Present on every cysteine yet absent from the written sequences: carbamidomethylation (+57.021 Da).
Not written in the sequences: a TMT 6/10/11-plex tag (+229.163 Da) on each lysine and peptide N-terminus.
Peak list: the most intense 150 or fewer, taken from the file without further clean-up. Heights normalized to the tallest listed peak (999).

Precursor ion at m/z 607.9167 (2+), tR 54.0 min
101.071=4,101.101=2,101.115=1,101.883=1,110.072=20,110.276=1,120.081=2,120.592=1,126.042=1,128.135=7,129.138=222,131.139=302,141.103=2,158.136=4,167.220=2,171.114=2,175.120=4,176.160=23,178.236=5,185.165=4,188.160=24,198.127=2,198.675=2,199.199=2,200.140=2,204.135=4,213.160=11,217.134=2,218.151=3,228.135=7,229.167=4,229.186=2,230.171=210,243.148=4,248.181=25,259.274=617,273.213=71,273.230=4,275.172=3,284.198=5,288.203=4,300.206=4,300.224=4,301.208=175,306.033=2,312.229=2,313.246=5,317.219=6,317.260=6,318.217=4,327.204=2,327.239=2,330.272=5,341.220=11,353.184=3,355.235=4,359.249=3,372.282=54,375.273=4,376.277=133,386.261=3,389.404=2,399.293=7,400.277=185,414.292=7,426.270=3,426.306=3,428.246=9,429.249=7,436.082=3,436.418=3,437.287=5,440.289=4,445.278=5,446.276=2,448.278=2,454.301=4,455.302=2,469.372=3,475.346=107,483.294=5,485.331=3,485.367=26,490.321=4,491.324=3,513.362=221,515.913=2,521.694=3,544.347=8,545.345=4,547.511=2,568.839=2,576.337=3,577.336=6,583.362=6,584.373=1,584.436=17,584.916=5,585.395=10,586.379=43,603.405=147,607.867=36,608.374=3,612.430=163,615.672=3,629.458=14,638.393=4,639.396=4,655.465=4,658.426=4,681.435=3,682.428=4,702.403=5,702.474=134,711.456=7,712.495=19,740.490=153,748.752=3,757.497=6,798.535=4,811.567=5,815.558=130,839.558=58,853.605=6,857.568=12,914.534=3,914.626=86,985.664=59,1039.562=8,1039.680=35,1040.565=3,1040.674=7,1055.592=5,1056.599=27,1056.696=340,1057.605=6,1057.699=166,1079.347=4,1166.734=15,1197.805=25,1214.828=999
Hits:
- AVLVQVK, probability 99%
Modified residues: only the fixed ones | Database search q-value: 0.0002 | Neutral mass: 1213.819 Da
Assignments:
y_1	376.28
y_2	475.35
y_3	603.41
y_4	702.47
y_5	815.56
y_6	914.63
b_1	301.21
b_2	400.28
b_3	513.36
b_4	612.43
b_5	740.49
b_6	839.56
y_1-NH3	359.25
y_3-H2O	585.40
y_3-NH3	586.38
y_5-NH3	798.54
a_1	273.21
a_2	372.28
a_3	485.37
a_4	584.44
a_5	712.50
a_6	811.57
precursor	1214.83
internal-VL-CO	185.17
internal-VQ-CO	200.14
internal-VL	213.16
internal-VQ	228.14
internal-VLV	312.23
internal-VQV	327.20
internal-LVQ	341.22
internal-VLVQ	440.29
Q immonium	101.07
cleaved tag	230.17
reporter ion	128.14
reporter ion	129.14
reporter ion	131.14

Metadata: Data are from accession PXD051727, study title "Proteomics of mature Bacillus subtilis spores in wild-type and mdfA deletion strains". Sample origin: Bacillus subtilis PY79. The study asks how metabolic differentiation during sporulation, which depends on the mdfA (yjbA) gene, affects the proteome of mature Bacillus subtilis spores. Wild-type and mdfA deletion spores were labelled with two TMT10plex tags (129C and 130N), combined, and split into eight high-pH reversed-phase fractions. Recorded for this sample: strain: PY79; material: mature spores; extract: high pH reversed-phase peptide fraction; fraction: 7. The proteins had been digested by trypsin. Recorded on Orbitrap Fusion.